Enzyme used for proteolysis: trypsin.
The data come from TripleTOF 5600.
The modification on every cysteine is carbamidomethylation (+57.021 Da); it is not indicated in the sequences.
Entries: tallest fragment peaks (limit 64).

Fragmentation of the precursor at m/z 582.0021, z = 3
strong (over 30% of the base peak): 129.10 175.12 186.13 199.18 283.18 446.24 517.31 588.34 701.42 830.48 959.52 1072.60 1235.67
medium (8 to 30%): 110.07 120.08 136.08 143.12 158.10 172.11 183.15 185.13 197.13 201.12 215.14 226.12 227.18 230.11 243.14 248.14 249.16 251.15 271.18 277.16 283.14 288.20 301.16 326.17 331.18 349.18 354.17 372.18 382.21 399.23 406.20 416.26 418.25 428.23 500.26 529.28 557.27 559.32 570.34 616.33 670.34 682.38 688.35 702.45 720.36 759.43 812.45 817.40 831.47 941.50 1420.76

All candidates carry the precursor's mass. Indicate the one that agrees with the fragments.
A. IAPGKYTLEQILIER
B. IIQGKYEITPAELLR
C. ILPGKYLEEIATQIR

ILPGKYLEEIATQIR (C).

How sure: 0.99
Peaks accounted for: 136.08 [Imm-Y]; 158.10 [y(1)-NH3]; 175.12 [y(1)]; 185.13 [internal IA]; 199.18 [a(2)]; 215.14 [internal LE-CO]; 227.18 [b(2)]; 230.11 [internal TQ]; 243.14 [internal LE]; 271.18 [y(2)-NH3]; 283.18 [internal PGK]; 288.20 [y(2)]; 372.18 [internal LEE]; 399.23 [y(3)-NH3]; 406.20 [internal YLE]; 416.26 [y(3)]; 446.24 [internal PGKY]; 517.31 [y(4)]; 559.32 [internal PGKYL]; 570.34 [y(5)-H2O]; 588.34 [y(5)]; 682.38 [y(11)++]; 701.42 [y(6)]; 759.43 [y(13)++]; 812.45 [y(7)-H2O]; 830.48 [y(7)]; 941.50 [y(8)-H2O]; 959.52 [y(8)]; 1072.60 [y(9)]; 1235.67 [y(10)]; 1420.76 [y(12)]